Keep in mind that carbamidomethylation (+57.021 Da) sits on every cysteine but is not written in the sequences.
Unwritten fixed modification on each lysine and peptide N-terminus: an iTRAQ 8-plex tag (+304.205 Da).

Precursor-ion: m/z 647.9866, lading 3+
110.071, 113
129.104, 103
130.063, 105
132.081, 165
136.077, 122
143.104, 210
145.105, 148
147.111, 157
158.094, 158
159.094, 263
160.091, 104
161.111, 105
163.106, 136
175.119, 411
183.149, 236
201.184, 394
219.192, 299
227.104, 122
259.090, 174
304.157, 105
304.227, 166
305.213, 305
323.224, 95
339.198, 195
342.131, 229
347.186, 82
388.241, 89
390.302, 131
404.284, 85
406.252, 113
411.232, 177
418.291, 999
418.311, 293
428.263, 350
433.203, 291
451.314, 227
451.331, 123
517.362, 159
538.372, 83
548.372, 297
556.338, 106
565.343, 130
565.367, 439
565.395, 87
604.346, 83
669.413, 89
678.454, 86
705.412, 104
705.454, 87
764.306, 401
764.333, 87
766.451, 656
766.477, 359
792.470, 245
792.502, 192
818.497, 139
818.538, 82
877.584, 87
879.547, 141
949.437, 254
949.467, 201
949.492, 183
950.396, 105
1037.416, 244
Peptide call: LFIGGISWDTDEER (0.99)
Modified residues: only the fixed ones
Chemical formula: C80[13C]7H132N21[15N]O28
Precursor mass error: -20.9 ppm
Assigned peaks: {"y1-NH3": 158.094, "imm. W": 159.094, "y1": 175.119, "y2": 304.157, "cleaved tag": 305.213, "a1": 390.302, "b1": 418.291, "y3": 433.203, "b2": 565.367, "b3": 678.454, "y6": 764.306, "b5": 792.502, "y7": 950.396, "y8": 1037.416}

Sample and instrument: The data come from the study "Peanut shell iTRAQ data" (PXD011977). Sample origin: Arachis hypogaea. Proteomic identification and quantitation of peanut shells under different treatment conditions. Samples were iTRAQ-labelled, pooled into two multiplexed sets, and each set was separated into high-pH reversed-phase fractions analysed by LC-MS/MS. The sample: run type: fraction series; material: shell; extract: high-pH reversed-phase peptide fraction; itraq channels: mixed treatment conditions. Proteins were digested with trypsin. Instrument: TripleTOF 5600.